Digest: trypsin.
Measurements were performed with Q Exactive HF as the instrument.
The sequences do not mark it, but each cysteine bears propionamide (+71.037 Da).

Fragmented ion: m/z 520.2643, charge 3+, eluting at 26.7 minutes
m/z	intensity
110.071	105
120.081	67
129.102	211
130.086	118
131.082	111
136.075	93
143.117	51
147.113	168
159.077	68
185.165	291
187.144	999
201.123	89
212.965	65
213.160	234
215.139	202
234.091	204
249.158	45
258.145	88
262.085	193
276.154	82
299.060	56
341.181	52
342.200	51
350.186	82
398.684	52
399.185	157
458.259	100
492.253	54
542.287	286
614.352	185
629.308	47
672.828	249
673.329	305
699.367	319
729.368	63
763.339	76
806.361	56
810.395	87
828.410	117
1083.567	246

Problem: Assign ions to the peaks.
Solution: 147.113 is y1 +K | 276.154 is y2 +E | 614.352 is y5 +PQI | 1083.567 is y9 | 542.287 is y9^2 | 629.308 is y10^2 +C | 672.828 is y11^2 +S | 729.368 is y12^2 +L | 215.139 is b2 +TL | 129.102 is y1-H2O | 130.086 is y1-NH3 | 258.145 is y2-H2O | 187.144 is a2 | 201.123 is internal LS | 234.091 is internal SC-CO | 262.085 is internal SC | 341.181 is internal PDK | 673.329 is y11^2 isotope

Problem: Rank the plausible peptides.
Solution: {"TLSCPDKEPQIEK": "99%"}

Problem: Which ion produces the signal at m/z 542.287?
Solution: The ion at m/z 542.287 is y9^2, corresponding to the last 9 residues (PDKEPQIEK), charge 2+.

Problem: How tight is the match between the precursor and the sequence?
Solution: The computed m/z is 520.2642; the error is therefore +0.1 ppm.

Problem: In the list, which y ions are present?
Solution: y1, y2, y5, y9, y10, y11 and y12.

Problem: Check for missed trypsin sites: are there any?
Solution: 1, on the C-terminal side of K7.